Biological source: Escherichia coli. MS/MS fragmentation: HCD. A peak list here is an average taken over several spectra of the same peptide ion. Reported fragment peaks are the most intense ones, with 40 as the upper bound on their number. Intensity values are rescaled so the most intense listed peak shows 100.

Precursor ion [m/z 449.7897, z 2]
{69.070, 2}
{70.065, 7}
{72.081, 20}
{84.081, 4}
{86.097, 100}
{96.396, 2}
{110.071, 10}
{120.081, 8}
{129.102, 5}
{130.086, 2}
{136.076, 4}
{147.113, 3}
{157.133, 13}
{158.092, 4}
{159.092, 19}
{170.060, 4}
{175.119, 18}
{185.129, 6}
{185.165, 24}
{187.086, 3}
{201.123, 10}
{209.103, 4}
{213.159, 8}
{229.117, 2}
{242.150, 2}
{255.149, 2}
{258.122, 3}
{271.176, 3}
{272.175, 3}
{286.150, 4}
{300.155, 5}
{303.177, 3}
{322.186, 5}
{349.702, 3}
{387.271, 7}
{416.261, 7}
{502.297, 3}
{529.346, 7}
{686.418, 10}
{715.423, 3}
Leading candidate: IVALDVLR
Certainty: very high
Modified residues: none
Molecular formula: C41H75N11O11
Calculated monoisotopic mass: 897.5648 Da
Bond coverage: 4 of 7
Order taken from the database: I1-V2, A3-L4, V6-L7
Ion assignments:
{69.070, 2} none
{70.065, 7} none
{72.081, 20} V immonium
{84.081, 4} none
{86.097, 100} L/I immonium
{96.396, 2} none
{110.071, 10} none
{120.081, 8} none
{129.102, 5} none
{130.086, 2} none
{136.076, 4} none
{147.113, 3} none
{157.133, 13} internal AL-CO
{158.092, 4} y1-NH3
{159.092, 19} none
{170.060, 4} none
{175.119, 18} y1
{185.129, 6} internal AL
{185.165, 24} a2
{187.086, 3} none
{201.123, 10} internal LD-CO
{209.103, 4} none
{213.159, 8} b2
{229.117, 2} internal LD
{242.150, 2} none
{255.149, 2} none
{258.122, 3} none
{271.176, 3} y2-NH3
{272.175, 3} none
{286.150, 4} none
{300.155, 5} internal ALD
{303.177, 3} none
{322.186, 5} none
{349.702, 3} none
{387.271, 7} y3
{416.261, 7} none
{502.297, 3} y4
{529.346, 7} none
{686.418, 10} y6
{715.423, 3} none